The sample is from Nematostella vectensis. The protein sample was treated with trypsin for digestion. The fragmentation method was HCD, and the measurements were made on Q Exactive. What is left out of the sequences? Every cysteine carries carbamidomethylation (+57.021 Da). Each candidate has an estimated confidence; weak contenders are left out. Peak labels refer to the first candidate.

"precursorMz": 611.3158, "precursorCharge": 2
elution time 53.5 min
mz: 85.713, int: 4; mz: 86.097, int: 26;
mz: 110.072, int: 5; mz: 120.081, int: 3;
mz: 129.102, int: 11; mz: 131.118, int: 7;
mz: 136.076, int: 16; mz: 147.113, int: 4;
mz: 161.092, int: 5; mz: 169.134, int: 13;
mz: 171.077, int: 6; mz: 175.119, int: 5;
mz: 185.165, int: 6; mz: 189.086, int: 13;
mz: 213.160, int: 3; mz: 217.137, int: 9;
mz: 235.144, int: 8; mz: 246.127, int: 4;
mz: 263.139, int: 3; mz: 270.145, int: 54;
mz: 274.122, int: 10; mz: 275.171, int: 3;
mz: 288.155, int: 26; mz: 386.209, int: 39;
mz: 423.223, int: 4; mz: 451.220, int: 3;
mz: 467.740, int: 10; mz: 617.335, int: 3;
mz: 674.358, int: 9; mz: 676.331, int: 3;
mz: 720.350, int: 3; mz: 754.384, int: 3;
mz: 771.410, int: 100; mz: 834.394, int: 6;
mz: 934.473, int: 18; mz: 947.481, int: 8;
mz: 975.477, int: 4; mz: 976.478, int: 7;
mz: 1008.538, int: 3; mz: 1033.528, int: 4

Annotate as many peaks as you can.
86.10 → imm(L/I)
136.08 → imm(Y)
161.09 → a2+
171.08 → b2-H2O+
175.12 → y1+
189.09 → b2+
235.14 → int(VY-CO)
263.14 → int(VY)
270.15 → b3-H2O+
288.16 → b3+
386.21 → y7++
423.22 → a4+
451.22 → b4+
467.74 → y8++
617.34 → y5+
674.36 → y6+
754.38 → y7-NH3+
771.41 → y7+
934.47 → y8+

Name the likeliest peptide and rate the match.
TSVYPGSNLQR - confident